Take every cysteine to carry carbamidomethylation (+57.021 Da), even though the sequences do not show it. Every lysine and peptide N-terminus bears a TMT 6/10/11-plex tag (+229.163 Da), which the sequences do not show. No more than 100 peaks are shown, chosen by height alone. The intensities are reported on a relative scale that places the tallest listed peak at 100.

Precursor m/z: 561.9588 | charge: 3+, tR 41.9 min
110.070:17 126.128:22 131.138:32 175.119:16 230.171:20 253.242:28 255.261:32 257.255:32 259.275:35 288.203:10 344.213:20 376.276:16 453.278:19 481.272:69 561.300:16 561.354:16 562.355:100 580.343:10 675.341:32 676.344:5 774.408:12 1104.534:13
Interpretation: NHVNSEVNSGELR (99%)
Monoisotopic mass: 1682.8539 Da
Precursor error: +0.4 ppm
Stretches of unproven order: N4-E6, N8-E11
Matched peaks:
b2: 481.272
reporter: 131.138
y6: 675.341
reporter: 126.128
b1: 344.213
whole tag: 230.171
a2: 453.278
imm. H: 110.070
y1: 175.119
y10: 1104.534
y7: 774.408
b3: 580.343
y2: 288.203
y6 iso1: 676.344

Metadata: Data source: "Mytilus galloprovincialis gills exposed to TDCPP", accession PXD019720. The sample under study is from Mytilus galloprovincialis. Recorded for this sample: run type: fraction series; material: gills; mixed conditions: control, solvent control (acetone) and TDCPP 10 µg/L at 7 and 28 days; extract: high pH reversed-phase peptide fraction; fraction: fraction 4. Digestion protease: trypsin. Acquisition was done on LTQ Orbitrap Elite.